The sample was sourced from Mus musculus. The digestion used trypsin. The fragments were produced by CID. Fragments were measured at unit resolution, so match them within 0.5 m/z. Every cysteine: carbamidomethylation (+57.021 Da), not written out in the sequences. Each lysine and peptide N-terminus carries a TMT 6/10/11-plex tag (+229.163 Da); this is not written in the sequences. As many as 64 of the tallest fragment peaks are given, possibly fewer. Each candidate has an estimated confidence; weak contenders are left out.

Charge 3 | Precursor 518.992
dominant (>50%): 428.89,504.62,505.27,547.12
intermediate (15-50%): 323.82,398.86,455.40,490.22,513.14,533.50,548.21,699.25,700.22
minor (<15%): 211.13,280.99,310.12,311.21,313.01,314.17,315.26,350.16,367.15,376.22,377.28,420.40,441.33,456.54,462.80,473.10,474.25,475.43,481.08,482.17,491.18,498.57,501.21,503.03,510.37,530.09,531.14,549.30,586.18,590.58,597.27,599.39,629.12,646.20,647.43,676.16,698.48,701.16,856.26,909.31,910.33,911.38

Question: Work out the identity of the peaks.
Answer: 323.82 -> y4 2+; 376.22 -> y1; 377.28 -> y1 isotope; 398.86 -> b6 2+; 428.89 -> y6 2+; 455.40 -> b7 2+; 473.10 -> y2-NH3; 490.22 -> y2; 504.62 -> b8 2+; 513.14 -> precursor-H2O 3+; 530.09 -> y3-NH3; 531.14 -> y3-NH3 isotope; 533.50 -> b9 2+; 547.12 -> y3; 548.21 -> y3 isotope; 646.20 -> y4; 699.25 -> b5; 700.22 -> b5 isotope; 909.31 -> b7; 910.33 -> b7 isotope

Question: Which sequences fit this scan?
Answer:
1. ELGGIPIVGNK | near certain, 99%